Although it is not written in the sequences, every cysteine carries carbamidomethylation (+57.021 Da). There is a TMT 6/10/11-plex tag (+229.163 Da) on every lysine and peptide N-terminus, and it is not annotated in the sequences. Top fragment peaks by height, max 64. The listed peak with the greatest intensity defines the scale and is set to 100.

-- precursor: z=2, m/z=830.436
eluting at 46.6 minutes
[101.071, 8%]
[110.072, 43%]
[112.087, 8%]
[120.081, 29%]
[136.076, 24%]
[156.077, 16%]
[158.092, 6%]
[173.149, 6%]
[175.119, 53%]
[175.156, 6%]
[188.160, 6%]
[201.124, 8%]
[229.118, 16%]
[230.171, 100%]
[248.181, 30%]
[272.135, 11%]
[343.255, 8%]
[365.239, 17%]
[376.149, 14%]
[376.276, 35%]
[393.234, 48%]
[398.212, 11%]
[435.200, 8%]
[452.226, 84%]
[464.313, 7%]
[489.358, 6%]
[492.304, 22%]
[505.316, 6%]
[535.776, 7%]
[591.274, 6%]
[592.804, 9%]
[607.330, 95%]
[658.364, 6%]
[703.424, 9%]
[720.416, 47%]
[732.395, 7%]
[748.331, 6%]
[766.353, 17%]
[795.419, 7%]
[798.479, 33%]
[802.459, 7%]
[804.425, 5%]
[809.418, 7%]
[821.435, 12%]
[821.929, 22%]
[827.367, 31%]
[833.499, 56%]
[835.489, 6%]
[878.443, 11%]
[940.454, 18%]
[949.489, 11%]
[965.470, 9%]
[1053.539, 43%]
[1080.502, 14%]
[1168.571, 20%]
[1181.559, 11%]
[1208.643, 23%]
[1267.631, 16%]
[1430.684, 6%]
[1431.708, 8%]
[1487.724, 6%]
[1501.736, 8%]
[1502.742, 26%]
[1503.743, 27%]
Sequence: YVDILPYDYNR, 99%
Molecular formula: C75[13C]4H115N16[15N]O22
Calculated monoisotopic mass: 1658.8507 Da
Share of listed intensity explained: 63%
Cleavages seen: 7 of 10
Order not shown by the fragments: P6-D8, Y9-N10
Explained peaks:
m/z 112.087: immonium R-NH3
m/z 136.076: immonium Y
m/z 158.092: y1-NH3
m/z 175.119: y1
m/z 201.124: int(DI-CO)
m/z 229.118: int(DI)
m/z 230.171: whole tag
m/z 272.135: y2-NH3
m/z 365.239: a1
m/z 376.149: int(PYD)
m/z 393.234: b1
m/z 435.200: y3-NH3
m/z 452.226: y3
m/z 464.313: a2
m/z 492.304: b2
m/z 607.330: b3
m/z 720.416: b4
m/z 821.435: precursor-H2O(2+)
m/z 821.929: precursor-NH3(2+)
m/z 827.367: y6
m/z 833.499: b5
m/z 940.454: y7
m/z 1053.539: y8
m/z 1168.571: y9
m/z 1208.643: b8
m/z 1267.631: y10

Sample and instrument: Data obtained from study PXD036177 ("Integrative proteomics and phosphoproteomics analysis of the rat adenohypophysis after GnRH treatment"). The sample originates from Rattus norvegicus. Conditions of this sample: material: adenohypophysis; multiplexed conditions: negative control and GnRH (gonadorelin) treated. Cleavage enzyme: trypsin. The measurements used Q Exactive HF as the mass spectrometer and HCD for fragmentation.